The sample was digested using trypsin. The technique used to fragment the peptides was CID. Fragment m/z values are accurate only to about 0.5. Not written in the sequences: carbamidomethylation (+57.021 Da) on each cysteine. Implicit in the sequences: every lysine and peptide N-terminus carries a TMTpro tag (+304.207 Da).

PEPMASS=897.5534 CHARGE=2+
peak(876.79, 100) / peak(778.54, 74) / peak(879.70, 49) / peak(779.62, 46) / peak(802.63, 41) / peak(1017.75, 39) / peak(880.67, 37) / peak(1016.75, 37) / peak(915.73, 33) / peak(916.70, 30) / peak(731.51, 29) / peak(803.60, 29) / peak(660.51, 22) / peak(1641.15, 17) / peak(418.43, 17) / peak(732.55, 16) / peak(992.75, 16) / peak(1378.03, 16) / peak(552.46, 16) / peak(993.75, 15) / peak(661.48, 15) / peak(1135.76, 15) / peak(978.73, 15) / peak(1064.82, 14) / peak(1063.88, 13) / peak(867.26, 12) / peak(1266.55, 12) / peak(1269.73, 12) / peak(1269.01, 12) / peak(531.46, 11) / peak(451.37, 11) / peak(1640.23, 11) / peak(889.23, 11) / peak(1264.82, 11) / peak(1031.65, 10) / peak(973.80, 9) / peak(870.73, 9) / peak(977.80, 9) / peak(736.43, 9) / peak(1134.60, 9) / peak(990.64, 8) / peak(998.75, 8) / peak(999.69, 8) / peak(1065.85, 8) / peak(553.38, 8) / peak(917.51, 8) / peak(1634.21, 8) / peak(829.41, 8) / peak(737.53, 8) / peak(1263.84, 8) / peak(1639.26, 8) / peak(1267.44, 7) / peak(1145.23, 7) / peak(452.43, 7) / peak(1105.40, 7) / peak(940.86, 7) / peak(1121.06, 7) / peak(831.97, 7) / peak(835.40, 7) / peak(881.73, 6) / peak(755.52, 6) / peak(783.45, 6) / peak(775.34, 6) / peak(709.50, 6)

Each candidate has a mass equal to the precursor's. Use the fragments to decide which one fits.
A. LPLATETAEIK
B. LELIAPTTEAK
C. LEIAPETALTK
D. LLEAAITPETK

Candidate D: LLEAAITPETK. b and y ions matched: 2 for A, 4 for B, 8 for C and 15 for D.

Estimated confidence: 99%
Peak annotations: 418.43 b_1 | 451.37 y_1 | 531.46 b_2 | 552.46 y_2 | 660.51 b_3 | 731.51 b_4 | 732.55 b_4 isotope | 778.54 y_4 | 779.62 y_4 isotope | 802.63 b_5 | 879.70 y_5 | 915.73 b_6 | 992.75 y_6 | 998.75 b_7-H2O | 1016.75 b_7 | 1063.88 y_7 | 1263.84 y_9